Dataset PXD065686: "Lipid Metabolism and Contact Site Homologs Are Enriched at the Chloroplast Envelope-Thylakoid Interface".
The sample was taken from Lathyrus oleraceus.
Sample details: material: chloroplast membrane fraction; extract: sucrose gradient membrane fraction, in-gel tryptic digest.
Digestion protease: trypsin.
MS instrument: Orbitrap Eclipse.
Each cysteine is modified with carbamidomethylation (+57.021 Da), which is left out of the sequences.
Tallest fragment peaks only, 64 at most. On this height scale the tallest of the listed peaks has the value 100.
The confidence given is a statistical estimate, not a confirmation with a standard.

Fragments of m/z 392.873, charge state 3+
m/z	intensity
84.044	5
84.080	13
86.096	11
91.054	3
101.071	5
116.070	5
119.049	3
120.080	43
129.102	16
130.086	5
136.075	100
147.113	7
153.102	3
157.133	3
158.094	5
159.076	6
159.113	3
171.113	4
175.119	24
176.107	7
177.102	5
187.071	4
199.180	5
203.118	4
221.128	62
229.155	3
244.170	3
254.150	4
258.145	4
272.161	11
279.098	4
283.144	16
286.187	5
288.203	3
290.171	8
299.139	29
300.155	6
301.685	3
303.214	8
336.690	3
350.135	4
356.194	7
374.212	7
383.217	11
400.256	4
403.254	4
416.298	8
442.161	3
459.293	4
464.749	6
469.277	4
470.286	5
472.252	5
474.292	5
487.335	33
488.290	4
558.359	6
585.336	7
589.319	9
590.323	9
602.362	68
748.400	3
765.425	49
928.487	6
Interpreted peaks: immonium K-NH3 at 84.080 | immonium L/I at 86.096 | immonium F at 120.080 | immonium Y at 136.075 | y1-NH3 at 158.094 | internal-DA-CO at 159.076 | y1 at 175.119 | internal-DA at 187.071 | a2 at 221.128 | y4²⁺ at 244.170 | internal-YD at 279.098 | y2-NH3 at 286.187 | internal-DAL at 300.155 | y5²⁺ at 301.685 | y2 at 303.214 | internal-YDA at 350.135 | y6-H2O²⁺ at 374.212 | y6²⁺ at 383.217 | y3 at 416.298 | internal-YYD at 442.161 | y7²⁺ at 464.749 | y4 at 487.335 | y5-NH3 at 585.336 | y5 at 602.362 | y6-NH3 at 748.400 | y6 at 765.425 | y7 at 928.487
Sequence: TFYYDALKR, 99%
PTMs: none | Matched intensity: 69% | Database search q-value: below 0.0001 | Observed mass: 1175.597 Da